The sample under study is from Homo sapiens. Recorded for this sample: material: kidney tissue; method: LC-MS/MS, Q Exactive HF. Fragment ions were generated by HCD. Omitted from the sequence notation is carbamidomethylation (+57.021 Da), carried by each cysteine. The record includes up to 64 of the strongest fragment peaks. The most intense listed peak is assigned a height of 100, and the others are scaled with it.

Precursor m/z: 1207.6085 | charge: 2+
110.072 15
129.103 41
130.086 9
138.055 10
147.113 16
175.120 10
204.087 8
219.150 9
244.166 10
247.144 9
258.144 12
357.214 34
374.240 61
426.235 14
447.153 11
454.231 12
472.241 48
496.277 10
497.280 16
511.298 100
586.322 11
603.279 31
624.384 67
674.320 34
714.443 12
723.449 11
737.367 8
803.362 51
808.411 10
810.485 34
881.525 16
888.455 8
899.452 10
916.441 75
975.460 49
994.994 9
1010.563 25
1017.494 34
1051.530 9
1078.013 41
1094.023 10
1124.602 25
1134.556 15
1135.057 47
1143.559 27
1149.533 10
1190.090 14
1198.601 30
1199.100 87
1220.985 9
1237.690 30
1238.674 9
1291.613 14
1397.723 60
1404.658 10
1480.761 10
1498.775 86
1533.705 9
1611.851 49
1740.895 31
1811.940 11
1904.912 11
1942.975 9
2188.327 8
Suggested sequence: KVEDMAELTCLNEASVLHNLK
Est. probability: 99%
PTMs: only the fixed ones; Calculated monoisotopic mass: 2413.1981 Da; Precursor mass error: +1.8 ppm; Matched intensity: 82%; Bonds covered: 20 of 20; Observed mass: 2413.202 Da
Annotation: y4 at 511.298; precursor-17^2+ at 1199.100; y13 at 1498.775; b8 at 916.441; y5 at 624.384; y3 at 374.240; y12 at 1397.723; b7 at 803.362; y14 at 1611.851; b4 at 472.241; y20-17^2+ at 1135.057; y1-18 at 129.103; b19^2+ at 1078.013; y7 at 810.485; b9 at 1017.494; b3 at 357.214; b6 at 674.320; b5 at 603.279; y15 at 1740.895; y11 at 1237.690; precursor-18^2+ at 1198.601; y20^2+ at 1143.559; y9 at 1010.563; y10 at 1124.602; y1 at 147.113; y8 at 881.525; Imm-H at 110.072; b20^2+ at 1134.556; b4-18 at 454.231; int. ASV at 258.144; int. EDMA at 447.153; y6 at 723.449; y16 at 1811.940; y13-18 at 1480.761; b12 at 1404.658; y19^2+ at 1094.023; y17 at 1942.975; b13 at 1533.705; y1-17 at 130.086; a8 at 888.455